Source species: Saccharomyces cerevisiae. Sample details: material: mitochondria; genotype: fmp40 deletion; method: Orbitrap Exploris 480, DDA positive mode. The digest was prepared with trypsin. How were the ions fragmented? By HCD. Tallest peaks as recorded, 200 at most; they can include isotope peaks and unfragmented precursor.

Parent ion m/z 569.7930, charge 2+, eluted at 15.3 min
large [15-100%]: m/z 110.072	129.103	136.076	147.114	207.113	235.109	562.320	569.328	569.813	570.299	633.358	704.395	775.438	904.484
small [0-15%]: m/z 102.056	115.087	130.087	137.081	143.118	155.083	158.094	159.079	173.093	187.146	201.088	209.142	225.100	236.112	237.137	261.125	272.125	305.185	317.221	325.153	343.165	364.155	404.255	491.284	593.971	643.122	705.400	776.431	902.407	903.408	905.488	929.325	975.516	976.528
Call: YAEAAAASSGLK [0.99]
Mods: none
Calculated mass: 1137.5666 Da
Error: +4.3 ppm
Explained intensity: 71%
Protein match: ATP synthase subunit delta, mitochondrial (ATP16, Q12165)
Position in protein: 22-33
Measured neutral mass: 1137.571 Da
Specificity: one end was not made by the enzyme
Marked peaks: 102.056 -> imm(E) | 129.103 -> y1-H2O | 130.087 -> y1-NH3 | 136.076 -> imm(Y) | 137.081 -> imm(Y) 13C | 147.114 -> y1 | 159.079 -> int. AS | 173.093 -> int. AE-CO | 201.088 -> int. AE | 207.113 -> a2 | 235.109 -> b2 | 236.112 -> b2 13C | 272.125 -> int. AEA | 317.221 -> y3 | 343.165 -> int. AEAA | 364.155 -> b3 | 404.255 -> y4 | 491.284 -> y5 | 562.320 -> y6 | 633.358 -> y7 | 704.395 -> y8 | 705.400 -> y8 13C | 775.438 -> y9 | 904.484 -> y10 | 905.488 -> y10 13C | 975.516 -> y11 | 976.528 -> y11 13C